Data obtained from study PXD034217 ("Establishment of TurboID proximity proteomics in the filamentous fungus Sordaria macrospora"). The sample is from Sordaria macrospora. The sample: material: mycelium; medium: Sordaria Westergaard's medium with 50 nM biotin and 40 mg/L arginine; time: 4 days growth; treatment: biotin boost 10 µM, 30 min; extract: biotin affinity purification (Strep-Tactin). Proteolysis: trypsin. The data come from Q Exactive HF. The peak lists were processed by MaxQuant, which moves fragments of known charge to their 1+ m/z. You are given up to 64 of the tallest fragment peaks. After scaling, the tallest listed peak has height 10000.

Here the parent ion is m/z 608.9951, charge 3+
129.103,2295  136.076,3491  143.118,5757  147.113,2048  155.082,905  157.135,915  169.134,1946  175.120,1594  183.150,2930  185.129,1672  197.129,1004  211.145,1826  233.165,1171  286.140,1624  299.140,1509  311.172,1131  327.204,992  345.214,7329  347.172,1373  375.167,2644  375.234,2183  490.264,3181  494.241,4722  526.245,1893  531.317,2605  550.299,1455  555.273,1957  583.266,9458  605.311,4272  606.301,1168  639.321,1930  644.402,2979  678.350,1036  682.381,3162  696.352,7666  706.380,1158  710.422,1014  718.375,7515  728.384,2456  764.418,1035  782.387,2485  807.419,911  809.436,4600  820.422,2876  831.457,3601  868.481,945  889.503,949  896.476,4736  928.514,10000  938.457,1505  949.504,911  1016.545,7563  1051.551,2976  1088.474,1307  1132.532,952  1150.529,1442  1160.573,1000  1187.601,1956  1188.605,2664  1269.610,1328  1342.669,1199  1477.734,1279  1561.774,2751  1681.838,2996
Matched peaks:
* 147.113 = y1 +K
* 345.214 = y3 +PT
* 706.380 = y6 +TPY
* 820.422 = y7 +N
* 1016.545 = y9 +PV
* 583.266 = b5
* 696.352 = b6 +L
* 809.436 = b7 +L
* 129.103 = y1-H2O
* 327.204 = y3-H2O
* 490.264 = y4-H2O
* 143.118 = a1
* 555.273 = a5
* 311.172 = int(PVN)
* 136.076 = Y immonium
ID: [+57.0215]-IGSMHLLPVNTPYPTK
Conf.: 0.20
Other contenders: IGSMH[+57.0215]LLPVNTPYPTK (0.15); anything else (0.65)
Too few site-determining ions to place the modification firmly.
Precursor neutral mass: 1823.963 Da